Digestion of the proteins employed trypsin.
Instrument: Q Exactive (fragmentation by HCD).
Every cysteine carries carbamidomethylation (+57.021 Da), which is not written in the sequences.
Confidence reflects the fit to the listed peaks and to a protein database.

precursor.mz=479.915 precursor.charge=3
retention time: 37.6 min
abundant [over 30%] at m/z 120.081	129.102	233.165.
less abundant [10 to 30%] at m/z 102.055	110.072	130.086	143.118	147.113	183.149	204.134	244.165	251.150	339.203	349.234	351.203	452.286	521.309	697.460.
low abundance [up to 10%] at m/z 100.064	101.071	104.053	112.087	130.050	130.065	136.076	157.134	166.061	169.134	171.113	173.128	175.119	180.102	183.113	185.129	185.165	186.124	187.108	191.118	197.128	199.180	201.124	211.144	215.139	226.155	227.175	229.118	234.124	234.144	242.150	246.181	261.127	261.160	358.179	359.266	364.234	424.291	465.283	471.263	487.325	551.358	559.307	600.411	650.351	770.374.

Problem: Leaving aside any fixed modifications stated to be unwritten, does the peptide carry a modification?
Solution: Yes, it bears oxidation on M4.

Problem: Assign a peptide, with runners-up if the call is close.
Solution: IPLM[+15.9949]SETEGLFGK, 99%

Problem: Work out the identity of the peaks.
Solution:
| m/z | ion |
|---|---|
| 102.06 | imm(E) |
| 104.05 | imm(M) |
| 120.08 | imm(F) |
| 129.10 | y_1-18 |
| 130.09 | y_1-17 |
| 147.11 | y_1 |
| 183.15 | a_2 |
| 186.12 | y_2-18 |
| 187.11 | y_2-17 |
| 204.13 | y_2 |
| 211.14 | b_2 |
| 261.16 | y_5(2+) |
| 351.20 | y_3 |
| 358.18 | internal PLM[+15.9949] |
| 471.26 | b_4 |
| 521.31 | y_5 |
| 650.35 | y_6 |
| 770.37 | b_7-18 |